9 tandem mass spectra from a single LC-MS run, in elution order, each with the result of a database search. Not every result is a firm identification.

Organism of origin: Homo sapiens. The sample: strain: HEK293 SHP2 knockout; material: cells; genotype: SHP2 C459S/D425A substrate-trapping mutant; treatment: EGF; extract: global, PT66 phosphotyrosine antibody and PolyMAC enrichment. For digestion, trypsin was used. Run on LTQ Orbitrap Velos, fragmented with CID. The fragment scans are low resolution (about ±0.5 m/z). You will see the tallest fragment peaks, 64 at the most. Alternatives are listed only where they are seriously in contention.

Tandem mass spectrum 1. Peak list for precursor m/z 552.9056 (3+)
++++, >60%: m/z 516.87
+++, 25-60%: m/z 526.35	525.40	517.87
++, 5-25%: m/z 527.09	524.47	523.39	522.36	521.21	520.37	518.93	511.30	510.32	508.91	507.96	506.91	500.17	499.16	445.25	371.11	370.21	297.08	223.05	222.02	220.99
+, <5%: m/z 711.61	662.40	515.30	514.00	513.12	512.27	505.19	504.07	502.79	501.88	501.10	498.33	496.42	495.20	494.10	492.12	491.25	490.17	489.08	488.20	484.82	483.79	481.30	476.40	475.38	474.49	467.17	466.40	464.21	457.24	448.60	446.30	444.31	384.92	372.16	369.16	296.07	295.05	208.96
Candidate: HASAPS[Phospho]HVQPSDSEK [0.60]; alternatively HAS[Phospho]APSHVQPSDSEK [0.25]
The fragments leave the site open.
Precursor neutral mass: 1655.695 Da
Ions assigned for the leading candidate: 520.37 (precursor-H3PO4+++), 464.21 (b5), 662.40 (y6)

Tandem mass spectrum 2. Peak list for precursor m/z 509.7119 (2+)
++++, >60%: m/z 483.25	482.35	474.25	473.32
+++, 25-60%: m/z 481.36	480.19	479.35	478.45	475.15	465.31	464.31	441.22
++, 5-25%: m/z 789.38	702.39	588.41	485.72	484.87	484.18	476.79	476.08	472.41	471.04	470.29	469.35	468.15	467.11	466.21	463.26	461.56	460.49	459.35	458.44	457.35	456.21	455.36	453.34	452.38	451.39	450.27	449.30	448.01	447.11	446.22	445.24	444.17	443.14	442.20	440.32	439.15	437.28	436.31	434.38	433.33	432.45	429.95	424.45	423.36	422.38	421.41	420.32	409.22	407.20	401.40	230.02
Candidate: NDSNY[Phospho]VVK [0.90]
Chemical formula: C40H64N11O18P | Error: -7.4 ppm | Bonds covered: 3 of 7 | Precursor neutral mass: 1017.409 Da
Ions assigned: 789.38 (y6), 702.39 (y5), 230.02 (b2), 588.41 (y4)

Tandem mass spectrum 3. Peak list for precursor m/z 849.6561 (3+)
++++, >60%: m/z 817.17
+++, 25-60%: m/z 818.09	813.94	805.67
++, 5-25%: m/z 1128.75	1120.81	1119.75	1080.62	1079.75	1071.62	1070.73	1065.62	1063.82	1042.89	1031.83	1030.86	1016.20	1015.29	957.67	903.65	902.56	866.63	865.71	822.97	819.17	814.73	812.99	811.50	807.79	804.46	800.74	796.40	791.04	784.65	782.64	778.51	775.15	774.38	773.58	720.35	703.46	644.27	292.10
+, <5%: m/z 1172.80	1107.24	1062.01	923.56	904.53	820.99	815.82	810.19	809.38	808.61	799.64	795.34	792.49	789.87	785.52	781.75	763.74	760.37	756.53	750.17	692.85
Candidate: YQEDS[Phospho]DPERS[Phospho]DYEEQQLQK [0.75]; alternatively YQEDS[Phospho]DPERSDY[Phospho]EEQQLQK [0.20]
The fragments leave the site open.
Precursor neutral mass: 2545.946 Da
Ions assigned for the leading candidate: 817.17 (precursor-H3PO4+++), 865.71 (y13++), 773.58 (y6), 902.56 (y7), 903.65 (y7 13C), 644.27 (y5), 292.10 (b2), 1065.62 (y8), 692.85 (b11-H3PO4++)

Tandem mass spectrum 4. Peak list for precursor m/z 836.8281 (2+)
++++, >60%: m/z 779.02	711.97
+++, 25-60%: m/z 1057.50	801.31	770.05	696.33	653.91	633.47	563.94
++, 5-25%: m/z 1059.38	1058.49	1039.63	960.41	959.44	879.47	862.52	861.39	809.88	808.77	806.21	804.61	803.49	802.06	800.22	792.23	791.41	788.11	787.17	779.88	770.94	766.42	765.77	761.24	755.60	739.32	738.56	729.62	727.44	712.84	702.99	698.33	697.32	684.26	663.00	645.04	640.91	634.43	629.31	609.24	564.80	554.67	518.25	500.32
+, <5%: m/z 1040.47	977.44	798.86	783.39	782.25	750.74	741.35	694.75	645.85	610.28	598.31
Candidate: YSPTS[Phospho]PTYSPTS[Phospho]PK [0.65]; alternatively YS[Phospho]PTSPTYSPTS[Phospho]PK [0.10]; alternatively YSPT[Phospho]SPTYSPTS[Phospho]PK [0.10]; alternatively YSPTS[Phospho]PTYSPT[Phospho]SPK [0.05]
The fragments leave the site open.
Precursor neutral mass: 1671.642 Da
Ions assigned for the leading candidate: 711.97 (y12++), 696.33 (y6), 563.94 (y10-H3PO4++), 1057.50 (y9), 697.32 (y6 13C), 609.24 (y5), 788.11 (precursor-H3PO4++), 1058.49 (y9 13C), 879.47 (b8-H3PO4), 761.24 (y7-H3PO4), 862.52 (y8-H3PO4), 518.25 (b5-H3PO4), 977.44 (b8), 610.28 (y5 13C)

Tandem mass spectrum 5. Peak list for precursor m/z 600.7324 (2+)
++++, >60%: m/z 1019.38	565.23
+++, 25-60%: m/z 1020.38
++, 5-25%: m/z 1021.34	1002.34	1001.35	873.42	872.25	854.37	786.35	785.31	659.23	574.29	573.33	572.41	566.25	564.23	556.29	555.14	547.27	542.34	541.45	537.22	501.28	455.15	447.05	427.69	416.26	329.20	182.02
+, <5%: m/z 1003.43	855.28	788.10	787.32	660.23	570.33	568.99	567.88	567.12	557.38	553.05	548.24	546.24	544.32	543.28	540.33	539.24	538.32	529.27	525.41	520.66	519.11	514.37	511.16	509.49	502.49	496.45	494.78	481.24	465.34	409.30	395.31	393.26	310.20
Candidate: AVENQY[Phospho]SFY [0.99]
Chemical formula: C52H70N11O20P | Error: -2.8 ppm | Bonds covered: 4 of 8 | Precursor neutral mass: 1199.450 Da
Ions assigned: 1019.38 (b8), 1020.38 (b8 13C), 872.25 (b7), 854.37 (b7-H2O), 542.34 (b5), 329.20 (y2), 182.02 (y1), 785.31 (b6), 1002.34 (b8-NH3), 659.23 (y4), 873.42 (b7 13C), 1001.35 (b8-H2O), 416.26 (y3), 786.35 (b6 13C), 1003.43 (b8-NH3 13C), 543.28 (b5 13C), 660.23 (y4 13C)

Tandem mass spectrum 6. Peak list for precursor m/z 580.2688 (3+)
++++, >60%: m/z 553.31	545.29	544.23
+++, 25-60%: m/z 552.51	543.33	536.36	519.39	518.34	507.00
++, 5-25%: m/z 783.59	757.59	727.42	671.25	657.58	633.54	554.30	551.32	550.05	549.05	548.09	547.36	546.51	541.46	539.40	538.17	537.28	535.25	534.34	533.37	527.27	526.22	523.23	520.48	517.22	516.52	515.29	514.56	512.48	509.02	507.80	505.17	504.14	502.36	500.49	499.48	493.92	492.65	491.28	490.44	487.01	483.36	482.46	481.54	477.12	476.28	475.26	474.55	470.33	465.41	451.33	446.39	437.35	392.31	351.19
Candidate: [Acetyl]-SY[Phospho]TPGVGGDPAQLAQR [0.35]; alternatively [Acetyl]-SYT[Phospho]PGVGGDPAQLAQR [0.10]; alternatively [Acetyl]-S[Phospho]YTPGVGGDPAQLAQR [0.05]
The fragments leave the site open.
Precursor neutral mass: 1737.785 Da
Ions assigned for the leading candidate: 507.00 (y10++), 527.27 (b10++), 633.54 (y13++), 783.59 (y7)

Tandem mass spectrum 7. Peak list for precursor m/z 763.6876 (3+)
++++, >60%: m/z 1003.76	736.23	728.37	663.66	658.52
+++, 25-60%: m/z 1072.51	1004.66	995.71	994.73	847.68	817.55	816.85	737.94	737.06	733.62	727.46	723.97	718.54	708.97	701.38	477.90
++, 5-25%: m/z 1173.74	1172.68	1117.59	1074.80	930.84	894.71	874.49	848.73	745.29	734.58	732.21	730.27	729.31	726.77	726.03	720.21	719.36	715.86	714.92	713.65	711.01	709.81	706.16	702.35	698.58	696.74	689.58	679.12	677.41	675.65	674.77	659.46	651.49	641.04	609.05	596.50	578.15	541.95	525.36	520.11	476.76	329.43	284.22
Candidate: GLLPSQYGQEVY[Phospho]DTPPM[Oxidation]AVK [0.85]
Chemical formula: C99H154N23O35PS | Error: -1.1 ppm | Bonds covered: 6 of 19 | Precursor neutral mass: 2288.041 Da
Ions assigned: 1003.76 (y17++), 658.52 (y6), 847.68 (y14++), 816.85 (b14++), 659.46 (y6 13C), 874.49 (y8), 1172.68 (b11), 1117.59 (y9), 609.05 (y10++), 1173.74 (b11 13C), 596.50 (b6), 284.22 (b3)

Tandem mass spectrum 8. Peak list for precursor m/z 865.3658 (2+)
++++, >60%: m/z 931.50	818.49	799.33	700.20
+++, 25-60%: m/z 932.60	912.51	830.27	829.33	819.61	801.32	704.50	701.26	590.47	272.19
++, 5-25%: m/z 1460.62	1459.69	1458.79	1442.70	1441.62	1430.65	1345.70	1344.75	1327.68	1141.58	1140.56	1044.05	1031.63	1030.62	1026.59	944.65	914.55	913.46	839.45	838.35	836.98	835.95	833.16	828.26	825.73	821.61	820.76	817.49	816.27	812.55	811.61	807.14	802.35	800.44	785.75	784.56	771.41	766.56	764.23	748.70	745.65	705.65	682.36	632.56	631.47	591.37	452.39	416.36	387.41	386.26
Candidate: [Gln->pyro-Glu]-QETDY[Phospho]VLNNGFNPR [0.95]
Chemical formula: C72H105N20O28P | Error: +1.5 ppm | Bonds covered: 8 of 13 | Precursor neutral mass: 1728.717 Da
Ions assigned: 799.33 (b6), 700.20 (b5), 818.49 (y7), 931.50 (y8), 704.50 (y6), 590.47 (y5), 819.61 (y7 13C), 912.51 (b7), 932.60 (y8 13C), 272.19 (y2), 701.26 (b5 13C), 1030.62 (y9), 800.44 (b6 13C), 682.36 (b5-H2O), 1140.56 (b9), 745.65 (y12++), 914.55 (y8-NH3), 1459.69 (b12 13C), 386.26 (y3), 1344.75 (b11), 705.65 (y6 13C), 1458.79 (b12), 591.37 (y5 13C), 1345.70 (b11 13C), 1026.59 (b8), 1031.63 (y9 13C), 1441.62 (b12-NH3), 771.41 (a6), 1141.58 (b9 13C), 913.46 (b7 13C), 1442.70 (b12-NH3 13C), 1327.68 (b11-NH3)

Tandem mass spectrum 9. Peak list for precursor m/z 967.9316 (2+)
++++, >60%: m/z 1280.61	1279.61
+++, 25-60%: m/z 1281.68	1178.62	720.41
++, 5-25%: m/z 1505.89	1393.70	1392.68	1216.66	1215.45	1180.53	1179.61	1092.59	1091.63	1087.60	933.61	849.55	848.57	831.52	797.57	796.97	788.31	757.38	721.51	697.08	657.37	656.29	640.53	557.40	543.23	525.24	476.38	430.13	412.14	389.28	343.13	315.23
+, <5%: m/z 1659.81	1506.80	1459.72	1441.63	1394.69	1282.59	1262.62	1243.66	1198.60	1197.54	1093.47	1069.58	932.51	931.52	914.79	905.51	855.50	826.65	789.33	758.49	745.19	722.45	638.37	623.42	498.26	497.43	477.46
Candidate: Y[Phospho]VSLITSY[Phospho]QPFSLEK [0.99]
Chemical formula: C84H129N17O31P2 | Error: -1.5 ppm | Bonds covered: 12 of 14 | Precursor neutral mass: 1933.849 Da
Ions assigned: 1279.61 (y10), 1280.61 (y10 13C), 720.41 (y6), 1178.62 (y9), 656.29 (b5), 1392.68 (y11), 1179.61 (y9 13C), 721.51 (y6 13C), 1393.70 (y11 13C), 430.13 (b3), 525.24 (b4-H2O), 848.57 (y7), 1091.63 (y8), 831.52 (y7-NH3), 343.13 (b2), 1215.45 (b9), 543.23 (b4), 757.38 (b6), 476.38 (y4), 1505.89 (y12), 796.97 (y13++), 640.53 (y10++), 697.08 (y11++), 849.55 (y7 13C), 657.37 (b5 13C), 315.23 (a2), 412.14 (b3-H2O), 389.28 (y3), 1459.72 (b11), 1262.62 (y10-NH3), 1506.80 (y12 13C), 758.49 (b6 13C), 1659.81 (b13), 1069.58 (b8-H2O), 638.37 (b5-H2O), 623.42 (y5), 1198.60 (b9-NH3), 1441.63 (b11-H2O), 1197.54 (b9-H2O)